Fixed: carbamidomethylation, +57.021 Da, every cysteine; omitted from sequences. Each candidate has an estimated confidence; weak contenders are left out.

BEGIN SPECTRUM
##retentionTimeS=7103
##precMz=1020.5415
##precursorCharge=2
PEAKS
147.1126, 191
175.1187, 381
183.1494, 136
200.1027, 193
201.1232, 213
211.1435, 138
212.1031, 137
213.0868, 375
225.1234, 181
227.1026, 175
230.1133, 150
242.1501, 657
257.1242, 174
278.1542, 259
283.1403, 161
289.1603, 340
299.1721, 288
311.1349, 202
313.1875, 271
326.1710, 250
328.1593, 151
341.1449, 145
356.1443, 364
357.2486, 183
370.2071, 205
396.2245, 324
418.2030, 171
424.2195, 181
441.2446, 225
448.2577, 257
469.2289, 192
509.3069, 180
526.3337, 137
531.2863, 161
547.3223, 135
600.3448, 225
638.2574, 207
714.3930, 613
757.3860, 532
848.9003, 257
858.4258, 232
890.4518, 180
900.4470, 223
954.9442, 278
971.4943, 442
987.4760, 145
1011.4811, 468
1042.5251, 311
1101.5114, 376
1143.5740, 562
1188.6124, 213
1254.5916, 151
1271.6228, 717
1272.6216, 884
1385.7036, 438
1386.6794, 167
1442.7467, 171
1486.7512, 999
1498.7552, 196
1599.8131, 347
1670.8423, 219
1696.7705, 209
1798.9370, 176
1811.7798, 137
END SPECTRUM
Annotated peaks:
| m/z | ion |
|---|---|
| 175.1187 | y_1 |
| 289.1603 | y_2 |
| 600.3448 | y_5 |
| 714.3930 | y_6 |
| 900.4470 | y_8 |
| 971.4943 | y_9 |
| 1042.5251 | y_10 |
| 1143.5740 | y_11 |
| 1272.6216 | y_12 |
| 1385.7036 | y_13 |
| 1486.7512 | y_14 |
| 1599.8131 | y_15 |
| 1670.8423 | y_16 |
| 1798.9370 | y_18 |
| 242.1501 | b_2 |
| 299.1721 | b_3 |
| 370.2071 | b_4 |
| 441.2446 | b_5 |
| 1254.5916 | y_12-H2O |
| 225.1234 | b_2-NH3 |
| 424.2195 | b_5-NH3 |
| 200.1027 | int. GAA |
| 212.1031 | int. NP |
| 257.1242 | int. QGA |
| 313.1875 | int. GAAI |
| 328.1593 | int. QGAA |
Putative peptide: LQGAAITLETAAADNPTLNR
Certainty: high
Molecular formula: C86H146N26O31
Precursor error: +1.8 ppm
Matched intensity: 50%
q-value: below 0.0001
From protein: peptidylprolyl isomerase (cyn-15, Q9U1Q3)
Location: 387-406
Protein's organism: Caenorhabditis elegans
Order not fixed by the main ion series: L1-Q2, A13-D14, P16-L18

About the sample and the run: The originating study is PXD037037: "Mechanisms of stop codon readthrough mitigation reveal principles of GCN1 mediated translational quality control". Species in the dataset: Caenorhabditis elegans and Homo sapiens. Enzyme: trypsin. Tandem mass spectra were obtained on Q Exactive HF by means of HCD fragmentation.